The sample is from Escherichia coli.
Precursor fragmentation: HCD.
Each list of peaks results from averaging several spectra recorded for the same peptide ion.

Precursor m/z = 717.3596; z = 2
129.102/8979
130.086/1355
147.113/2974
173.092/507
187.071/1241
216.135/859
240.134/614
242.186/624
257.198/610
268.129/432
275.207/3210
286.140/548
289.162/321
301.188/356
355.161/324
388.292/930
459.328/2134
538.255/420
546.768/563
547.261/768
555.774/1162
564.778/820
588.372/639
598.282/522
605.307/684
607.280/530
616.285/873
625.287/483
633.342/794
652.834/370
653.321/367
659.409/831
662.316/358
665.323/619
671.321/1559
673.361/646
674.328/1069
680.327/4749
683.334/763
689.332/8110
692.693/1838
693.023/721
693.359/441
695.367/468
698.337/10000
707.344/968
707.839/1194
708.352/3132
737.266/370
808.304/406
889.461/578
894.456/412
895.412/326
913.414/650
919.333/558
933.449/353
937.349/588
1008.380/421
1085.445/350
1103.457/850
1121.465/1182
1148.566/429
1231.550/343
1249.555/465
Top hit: EGVSK[Carboxy]DDAEALKK
How sure: 0.99
Modified residues: carboxylation on K5
Molecular formula: C59H100N16O25
Matched intensity: 35%
Bond coverage: 10 of 12
Source protein: Large ribosomal subunit protein bL12 (rplL, P0A7K2)
Residues: 97-109
Species: Escherichia coli
Residues the ladder does not order: S4-K5
Ions assigned:
ion	m/z
y1	147.113
y2	275.207
y3	388.292
y4	459.328
y5	588.372
y6	659.409
y8	889.461
y12 2+	652.834
b2	187.071
b3	286.140
y1-H2O	129.102
y1-NH3	130.086
y2-H2O	257.198
b3-H2O	268.129
b4-H2O	355.161
prec-H2O 2+	708.352